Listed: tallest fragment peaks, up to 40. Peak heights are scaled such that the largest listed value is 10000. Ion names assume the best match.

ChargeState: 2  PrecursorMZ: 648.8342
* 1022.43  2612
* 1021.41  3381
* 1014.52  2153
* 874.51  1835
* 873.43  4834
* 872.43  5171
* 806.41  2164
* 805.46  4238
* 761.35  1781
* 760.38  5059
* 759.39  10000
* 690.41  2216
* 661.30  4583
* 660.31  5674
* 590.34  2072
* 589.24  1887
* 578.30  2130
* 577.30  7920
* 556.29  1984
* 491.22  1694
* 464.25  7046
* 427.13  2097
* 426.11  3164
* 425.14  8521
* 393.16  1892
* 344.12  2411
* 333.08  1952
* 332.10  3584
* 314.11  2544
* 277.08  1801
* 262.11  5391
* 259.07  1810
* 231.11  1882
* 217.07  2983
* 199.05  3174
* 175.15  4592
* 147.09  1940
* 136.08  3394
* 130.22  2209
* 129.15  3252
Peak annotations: 175.15 [y1 +R], 589.24 [y5], 660.31 [y6 +A], 759.39 [y7 +V], 872.43 [y8 +L], 262.11 [b2 +M[+15.9949]N], 425.14 [b3 +Y], 136.08 [imm. Y], 426.11 [b3 M+1], 760.38 [y7 M+1]
Proposed sequence: M[+15.9949]NYLVAVLSDR
Chance of being right: 99%
PTMs: oxidation on M1
Molecular formula: C56H93N15O18S
Mass error: -0.4 ppm
Explained intensity: 38%
Bond coverage: 6 of 10
Source protein: Uncharacterized protein (Tery_4197, Q10X23)
Taxon: Trichodesmium erythraeum
Residues the ladder does not order: M1-N2, V7-D10

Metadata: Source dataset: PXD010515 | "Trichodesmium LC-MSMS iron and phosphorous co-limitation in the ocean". Species of origin: Trichodesmium erythraeum IMS101. Recorded for this sample: strain: IMS101. Protease for the digest: trypsin. Which instrument? Orbitrap Fusion. The fragment scans are low resolution (about ±0.5 m/z).